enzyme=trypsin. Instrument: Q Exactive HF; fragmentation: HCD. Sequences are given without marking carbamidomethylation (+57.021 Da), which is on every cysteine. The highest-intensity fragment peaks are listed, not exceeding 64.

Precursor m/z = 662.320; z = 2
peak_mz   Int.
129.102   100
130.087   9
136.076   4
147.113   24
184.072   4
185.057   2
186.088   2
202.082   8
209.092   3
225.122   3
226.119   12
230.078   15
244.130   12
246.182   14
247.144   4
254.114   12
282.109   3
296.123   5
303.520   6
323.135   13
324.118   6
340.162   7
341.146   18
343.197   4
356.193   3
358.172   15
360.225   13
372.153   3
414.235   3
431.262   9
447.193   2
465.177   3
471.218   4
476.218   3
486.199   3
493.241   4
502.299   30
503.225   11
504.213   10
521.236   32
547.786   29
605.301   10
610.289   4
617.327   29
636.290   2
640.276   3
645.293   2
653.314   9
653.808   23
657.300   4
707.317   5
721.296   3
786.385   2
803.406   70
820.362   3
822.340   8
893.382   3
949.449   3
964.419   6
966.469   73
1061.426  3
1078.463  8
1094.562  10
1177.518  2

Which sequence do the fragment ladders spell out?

Neutral mass 1322.625 Da (precursor m/z 662.320, 2+).

y series, C-terminal end first, starting from the mass of water plus a proton (19.018):
y1 147.113: +128.095 = K
y2 246.182: +99.069 = V
y3 360.225: +114.043 = N
y4 431.262: +71.037 = A
y5 502.299: +71.037 = A
y6 617.327: +115.028 = D
y7 803.406: +186.079 = W
y8 966.469: +163.063 = Y
y9 1094.562: +128.093 = K
What is left from the last y ion to MH+: 229.07 = a gap that could be D + N

b series | from N-terminus | start H+ (1.007):
b2 230.078: +229.071 = a gap that could be D + N
b3 358.172: +128.094 = K
b4 521.236: +163.064 = Y
b5 707.317: +186.081 = W
b6 822.340: +115.023 = D
b7 893.382: +71.042 = A
b8 964.419: +71.037 = A
b9 1078.463: +114.044 = N
From the final b ion to the full peptide (MH+, water subtracted): 227.16 = a gap that could be K + V

Together the steps give <gap 229.071>KYWDAANVK, with each open stretch written as its mass.

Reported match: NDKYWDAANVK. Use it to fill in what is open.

ND accounts for the 229.071 gap (calc. 229.070).
Total: 1322.626 Da calculated, 1322.625 Da from the precursor.

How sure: 99%
Assignments: 129.102 -> y1-H2O+, 130.087 -> y1-NH3+, 136.076 -> immonium Y, 147.113 -> y1+, 186.088 -> int(AN), 202.082 -> a2+, 230.078 -> b2+, 244.130 -> int(DK), 246.182 -> y2+, 340.162 -> b3-H2O+, 341.146 -> b3-NH3+, 343.197 -> y3-NH3+, 356.193 -> int(AANV), 358.172 -> b3+, 360.225 -> y3+, 372.153 -> int(DAAN), 414.235 -> y4-NH3+, 431.262 -> y4+, 447.193 -> b7++, 465.177 -> int(YWD), 493.241 -> a4+, 502.299 -> y5+, 503.225 -> b4-H2O+, 504.213 -> b4-NH3+, 521.236 -> b4+, 547.786 -> y9++, 605.301 -> y10++, 617.327 -> y6+, 653.314 -> precursor-H2O++, 653.808 -> precursor-NH3++, 707.317 -> b5+, 786.385 -> y7-NH3+, 803.406 -> y7+, 822.340 -> b6+, 893.382 -> b7+, 949.449 -> y8-NH3+, 964.419 -> b8+, 966.469 -> y8+, 1061.426 -> b9-NH3+, 1078.463 -> b9+, 1094.562 -> y9+